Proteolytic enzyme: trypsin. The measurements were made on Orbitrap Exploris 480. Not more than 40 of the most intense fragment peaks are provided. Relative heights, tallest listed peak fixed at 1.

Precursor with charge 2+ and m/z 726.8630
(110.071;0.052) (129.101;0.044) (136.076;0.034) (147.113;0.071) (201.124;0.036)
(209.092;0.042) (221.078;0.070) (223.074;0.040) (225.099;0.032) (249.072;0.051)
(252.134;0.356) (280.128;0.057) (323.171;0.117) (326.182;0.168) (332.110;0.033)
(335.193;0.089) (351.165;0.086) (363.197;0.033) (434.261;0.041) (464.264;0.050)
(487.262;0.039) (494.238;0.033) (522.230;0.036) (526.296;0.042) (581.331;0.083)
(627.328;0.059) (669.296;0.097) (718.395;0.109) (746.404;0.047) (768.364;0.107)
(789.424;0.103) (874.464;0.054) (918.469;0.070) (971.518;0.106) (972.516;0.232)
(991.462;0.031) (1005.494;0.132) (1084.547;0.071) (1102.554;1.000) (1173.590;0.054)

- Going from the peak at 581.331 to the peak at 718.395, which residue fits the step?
  That is a gap of 137.064, so it matches histidine (H) (residue mass 137.059).

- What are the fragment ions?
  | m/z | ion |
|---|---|
| 110.071 | imm H |
| 129.101 | y1-H2O |
| 147.113 | y1 |
| 209.092 | b2 |
| 252.134 | a3 |
| 280.128 | b3 |
| 323.171 | a4 |
| 335.193 | y3 |
| 351.165 | b4 |
| 434.261 | y4 |
| 522.230 | internal PSEAH |
| 581.331 | y5 |
| 669.296 | internal PSEAHF |
| 718.395 | y6 |
| 789.424 | y7 |
| 918.469 | y8 |
| 1005.494 | y9 |
| 1084.547 | y10-H2O |
| 1102.554 | y10 |
| 1173.590 | y11 |

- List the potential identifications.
  (pyro)-QPAAPSEAHFVSTK
P(correct): 0.99

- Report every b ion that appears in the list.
  b2, b3 and b4.

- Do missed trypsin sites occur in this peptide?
  No missed sites.

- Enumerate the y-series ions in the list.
  y1, y3, y4, y5, y6, y7, y8, y9, y10 and y11.